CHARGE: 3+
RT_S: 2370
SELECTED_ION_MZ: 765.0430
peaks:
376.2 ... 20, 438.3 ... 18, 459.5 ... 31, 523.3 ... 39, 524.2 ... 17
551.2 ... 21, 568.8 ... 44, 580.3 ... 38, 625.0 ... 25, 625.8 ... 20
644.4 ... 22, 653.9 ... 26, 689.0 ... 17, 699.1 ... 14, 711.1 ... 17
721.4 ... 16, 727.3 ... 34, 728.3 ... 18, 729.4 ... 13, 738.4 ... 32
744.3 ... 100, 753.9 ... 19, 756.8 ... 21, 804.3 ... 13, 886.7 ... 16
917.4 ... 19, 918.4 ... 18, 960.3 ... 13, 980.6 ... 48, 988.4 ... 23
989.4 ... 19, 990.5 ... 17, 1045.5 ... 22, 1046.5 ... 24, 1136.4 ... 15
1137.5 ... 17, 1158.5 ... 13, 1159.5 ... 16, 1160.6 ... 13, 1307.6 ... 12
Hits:
  [+229.1629]-VADEC[+57.0215]IQIM[+15.9949]GGM[+31.9898]GFMK[+229.1629]: favoured, 70%
  [+229.1629]-VADEC[+57.0215]IQIMGGM[+31.9898]GFM[+15.9949]K[+229.1629]: outside chance, 15%
Organism: Mus musculus
Neutral mass: 2292.107 Da
Interpreted peaks, taking the likeliest candidate:
y1	376.2
y7	988.4
y9^2	625.0
y10^2	689.0
b5	804.3
b6	917.4
b7	1045.5
b7^2	523.3
b8	1158.5
b9-H2O^2 or b4	644.4

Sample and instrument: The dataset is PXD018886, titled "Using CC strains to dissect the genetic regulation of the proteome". The analysed material came from Mus musculus. Experimental condition: material: liver; strain: Collaborative Cross inbred strains (mixed); mixed: 10 Collaborative Cross mice of both sexes plus pooled reference channel. Digestion enzyme: trypsin. These are CID spectra acquired on Orbitrap Fusion Lumos. The fragment scans are low resolution (about ±0.5 m/z).